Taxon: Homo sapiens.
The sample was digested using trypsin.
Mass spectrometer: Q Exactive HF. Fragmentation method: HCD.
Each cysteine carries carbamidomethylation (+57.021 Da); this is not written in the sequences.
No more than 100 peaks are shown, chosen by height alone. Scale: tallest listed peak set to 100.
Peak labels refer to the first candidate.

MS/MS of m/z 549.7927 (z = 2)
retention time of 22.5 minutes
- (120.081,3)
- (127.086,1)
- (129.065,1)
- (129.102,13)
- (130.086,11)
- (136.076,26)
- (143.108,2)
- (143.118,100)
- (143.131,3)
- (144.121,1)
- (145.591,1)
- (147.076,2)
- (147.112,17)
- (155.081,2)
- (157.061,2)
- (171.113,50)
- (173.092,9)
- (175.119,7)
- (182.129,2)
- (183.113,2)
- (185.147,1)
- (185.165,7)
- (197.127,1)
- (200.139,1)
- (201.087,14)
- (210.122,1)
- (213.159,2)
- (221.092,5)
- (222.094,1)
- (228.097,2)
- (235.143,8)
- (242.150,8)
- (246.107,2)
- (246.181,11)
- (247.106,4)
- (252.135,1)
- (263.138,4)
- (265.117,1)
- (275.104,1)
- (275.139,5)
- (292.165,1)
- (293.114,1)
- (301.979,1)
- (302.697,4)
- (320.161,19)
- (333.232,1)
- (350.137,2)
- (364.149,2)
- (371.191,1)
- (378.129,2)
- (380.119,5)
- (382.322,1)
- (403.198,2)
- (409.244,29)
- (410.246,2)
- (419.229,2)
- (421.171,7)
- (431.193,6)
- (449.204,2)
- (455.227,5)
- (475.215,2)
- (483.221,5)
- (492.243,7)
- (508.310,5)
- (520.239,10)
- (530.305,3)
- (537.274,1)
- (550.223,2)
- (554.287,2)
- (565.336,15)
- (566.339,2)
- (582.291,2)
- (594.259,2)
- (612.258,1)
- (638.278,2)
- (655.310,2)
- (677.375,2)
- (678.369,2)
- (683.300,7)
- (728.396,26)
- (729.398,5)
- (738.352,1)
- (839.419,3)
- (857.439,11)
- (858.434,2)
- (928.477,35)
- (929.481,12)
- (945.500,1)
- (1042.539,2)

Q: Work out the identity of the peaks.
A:
ion	m/z
y1-H2O	129.102
y1-NH3	130.086
imm(Y)	136.076
a2	143.118
a2 iso1	144.121
y1	147.112
b2	171.113
AE-CO internal	173.092
AE internal	201.087
YG internal	221.092
YG internal iso1	222.094
VY-CO internal	235.143
b3	242.150
y2	246.181
VY internal	263.138
EY-CO internal	265.117
EY-H2O internal	275.104
EY internal	293.114
YGV internal	320.161
EYG internal	350.137
AEY internal	364.149
b4	371.191
y3	409.244
y3 iso1	410.246
GVYV internal	419.229
AEYG internal	421.171
EYGV internal	449.204
YGVY internal	483.221
y4	508.310
y5	565.336
y5 iso1	566.339
y6	728.396
y6 iso1	729.398
y7	857.439
y8	928.477
y8 iso1	929.481

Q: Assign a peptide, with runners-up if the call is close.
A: AVAEYGVYVK [high]

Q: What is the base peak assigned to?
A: It is a2 at m/z 143.118: the first 2 residues (AV), charge 1+, minus CO.

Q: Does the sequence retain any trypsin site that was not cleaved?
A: No.